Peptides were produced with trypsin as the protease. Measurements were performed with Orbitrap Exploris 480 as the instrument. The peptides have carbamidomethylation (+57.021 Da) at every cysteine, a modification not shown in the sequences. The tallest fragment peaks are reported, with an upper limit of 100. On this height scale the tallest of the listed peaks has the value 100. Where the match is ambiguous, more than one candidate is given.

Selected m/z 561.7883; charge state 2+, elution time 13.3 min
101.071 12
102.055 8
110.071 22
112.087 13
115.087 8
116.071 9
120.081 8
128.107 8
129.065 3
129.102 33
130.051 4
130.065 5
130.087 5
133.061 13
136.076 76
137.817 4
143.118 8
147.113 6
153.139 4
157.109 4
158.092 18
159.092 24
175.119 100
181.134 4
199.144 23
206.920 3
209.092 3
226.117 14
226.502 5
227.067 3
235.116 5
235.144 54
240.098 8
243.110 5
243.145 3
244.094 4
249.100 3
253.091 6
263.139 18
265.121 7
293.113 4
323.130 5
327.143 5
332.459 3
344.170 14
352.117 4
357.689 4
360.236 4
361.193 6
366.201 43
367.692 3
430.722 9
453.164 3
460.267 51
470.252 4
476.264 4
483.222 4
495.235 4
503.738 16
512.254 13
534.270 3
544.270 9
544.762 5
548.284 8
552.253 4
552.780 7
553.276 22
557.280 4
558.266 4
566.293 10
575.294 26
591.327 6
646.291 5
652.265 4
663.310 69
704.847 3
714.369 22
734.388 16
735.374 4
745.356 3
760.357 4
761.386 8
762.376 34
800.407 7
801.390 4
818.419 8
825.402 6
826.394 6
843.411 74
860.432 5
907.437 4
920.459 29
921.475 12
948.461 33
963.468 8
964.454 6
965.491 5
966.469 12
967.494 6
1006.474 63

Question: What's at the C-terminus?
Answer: Arginine [R].

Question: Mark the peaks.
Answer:
- 102.055: immonium E
- 112.087: immonium R-NH3
- 136.076: immonium Y
- 157.109: y1-H2O
- 158.092: y1-NH3
- 159.092: immonium W
- 175.119: y1
- 235.144: a2
- 263.139: b2
- 265.121: int YE-CO
- 293.113: int YE
- 344.170: y2-NH3
- 357.689: y5-NH3 2+
- 366.201: y5 2+
- 430.722: y6 2+
- 460.267: y3
- 503.738: y7-NH3 2+
- 512.254: y7 2+
- 548.284: b4
- 552.780: prec-H2O 2+
- 553.276: prec-NH3 2+
- 557.280: y4-H2O
- 558.266: y4-NH3
- 575.294: y4
- 663.310: b5
- 714.369: y5-NH3
- 734.388: a6
- 745.356: b6-NH3
- 762.376: b6
- 843.411: y6-NH3
- 860.432: y6
- 920.459: a7
- 948.461: b7
- 1006.474: y7-NH3

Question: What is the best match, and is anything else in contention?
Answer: VYERDVWR (firm, 99%)

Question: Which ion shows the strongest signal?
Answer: The m/z 175.119 peak is y1, meaning the last residue (R), charge 1+.

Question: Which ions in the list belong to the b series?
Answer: b2, b4, b5, b6 and b7.